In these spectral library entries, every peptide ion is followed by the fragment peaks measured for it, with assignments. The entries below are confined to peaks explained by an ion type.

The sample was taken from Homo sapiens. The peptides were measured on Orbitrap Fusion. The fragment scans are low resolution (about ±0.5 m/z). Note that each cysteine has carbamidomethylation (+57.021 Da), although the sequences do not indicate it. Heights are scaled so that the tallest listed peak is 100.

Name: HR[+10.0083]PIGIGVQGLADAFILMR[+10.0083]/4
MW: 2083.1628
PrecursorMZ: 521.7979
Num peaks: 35
185.2 20 y1
287.2 4 b2-NH3
298.2 8 y2-H2O
304.2 11 b2
316.2 14 y2
342.7 11 b6²⁺ or b10³⁺
371.4 33 b7²⁺
411.3 6 y3-H2O
420.9 29 b8²⁺
429.3 53 y3
430.3 7 y3 M+1
484.8 27 b9²⁺
513.4 100 b10²⁺
542.4 40 y4
543.3 9 y4 M+1
570.0 17 b11²⁺
605.5 7 b12²⁺
663.0 30 b13²⁺
684.5 10 b6
689.4 35 y5
690.4 12 y5 M+1
698.6 14 b14²⁺
741.5 24 b7
760.5 22 y6
761.4 9 y6 M+1
772.1 4 b15²⁺
812.5 8 a8
840.5 15 b8
841.5 6 b8 M+1
875.5 24 y7
876.4 10 y7 M+1
946.5 19 y8
947.5 10 y8 M+1
1025.5 10 b10
1026.5 5 b10 M+1
Confidence: 0.99

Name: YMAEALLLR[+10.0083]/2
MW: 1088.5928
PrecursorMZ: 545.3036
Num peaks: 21
104.1 4 imm(M)
167.0 4 y1-H2O
185.1 17 y1
267.1 65 a2
280.1 5 y2-H2O
295.0 15 b2
298.2 6 y2
366.1 5 b3
393.2 4 y3-H2O
411.3 8 y3
524.4 10 y4
525.3 4 y4 M+1
595.4 31 y5
596.4 9 y5 M+1
724.4 26 y6
725.4 11 y6 M+1
777.5 4 y7-H2O
795.5 100 y7
796.4 43 y7 M+1
926.5 22 y8
927.5 15 y8 M+1
Confidence: 0.99

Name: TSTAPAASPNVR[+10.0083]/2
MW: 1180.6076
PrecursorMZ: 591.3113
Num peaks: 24
171.1 3 b2-H2O
185.1 21 y1
189.1 5 b2
272.1 27 b3-H2O
290.2 6 b3
343.1 11 b4-H2O
398.2 3 y3
411.4 26 y8²⁺
477.3 4 y4-H2O
495.3 7 y4
653.4 18 y6
654.4 5 y6 M+1
724.5 14 y7
725.4 5 y7 M+1
803.5 7 y8-H2O
821.4 100 y8
822.5 39 y8 M+1
880.5 5 b10-H2O
881.5 15 b10-NH3
882.4 3 b10-NH3 M+1
892.5 10 y9
893.5 3 y9 M+1
969.5 7 a11
993.6 3 y10
Confidence: 0.99

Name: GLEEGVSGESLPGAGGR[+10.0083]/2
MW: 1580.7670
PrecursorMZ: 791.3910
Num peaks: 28
143.0 21 a2
171.1 23 b2
185.1 18 y1
282.1 48 b3-H2O
299.1 11 y3
300.1 9 b3
468.1 7 b5-H2O
486.2 8 b5
506.2 8 y6-H2O
524.3 74 y6
525.2 13 y6 M+1
557.3 8 a6
567.2 8 b6-H2O
637.3 12 y7
724.4 27 y8
725.4 8 y8 M+1
853.4 9 y9
910.5 38 y10
911.5 20 y10 M+1
979.4 8 y11-H2O
997.4 100 y11
998.4 42 y11 M+1
1096.5 10 y12
1097.5 7 y12 M+1
1153.5 34 y13
1154.6 12 y13 M+1
1282.6 13 y14
1283.6 8 b14
Confidence: 0.99

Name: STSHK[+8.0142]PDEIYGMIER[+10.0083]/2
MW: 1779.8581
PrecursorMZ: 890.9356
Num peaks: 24
185.1 12 y1
314.2 3 y2
385.2 19 a4
395.2 10 b4-H2O
413.2 18 b4
414.2 3 b4 M+1
427.3 3 y3
531.3 4 b5-H2O
549.3 25 b5
550.3 6 b5 M+1
615.4 4 y5
778.3 8 y6
779.4 3 y6 M+1
797.0 4 y13²⁺
847.6 3 y14²⁺
1020.5 14 y8
1021.5 9 y8 M+1
1135.5 5 y9
1136.6 3 y9 M+1
1214.5 4 y10-H2O
1232.5 100 y10
1233.5 84 y10 M+1
1368.7 13 y11
1369.7 12 y11 M+1
Confidence: 0.99